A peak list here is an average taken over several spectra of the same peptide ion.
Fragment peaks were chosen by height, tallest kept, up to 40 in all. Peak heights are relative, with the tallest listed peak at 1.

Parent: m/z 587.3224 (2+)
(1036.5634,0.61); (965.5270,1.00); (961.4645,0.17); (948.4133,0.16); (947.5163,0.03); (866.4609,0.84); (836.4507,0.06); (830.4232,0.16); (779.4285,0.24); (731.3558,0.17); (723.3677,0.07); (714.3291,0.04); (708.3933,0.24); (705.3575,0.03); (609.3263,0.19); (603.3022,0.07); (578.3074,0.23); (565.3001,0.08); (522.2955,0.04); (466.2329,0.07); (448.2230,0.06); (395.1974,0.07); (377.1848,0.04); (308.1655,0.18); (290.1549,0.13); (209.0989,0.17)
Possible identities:
- HAVSAVSAIYR, 99%
Molecular formula: C52H84N16O15
Matched intensity: 85%
Order not fixed by the main ion series: Y10-R11
Fragment annotation: y4 (522.2955), y5 (609.3263), y6 (708.3933), y7 (779.4285), y8 (866.4609), y9 (965.5270), y10 (1036.5634), b2 (209.0989), b3 (308.1655), b4 (395.1974), b5 (466.2329), b6 (565.3001), b8 (723.3677), b9 (836.4507), y9-H2O (947.5163), b3-H2O (290.1549), b4-H2O (377.1848), b5-H2O (448.2230), b8-H2O (705.3575), parent-H2O 2+ (578.3074)

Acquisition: Sample source (organism): Zea mays. Peptide fragmentation: CID.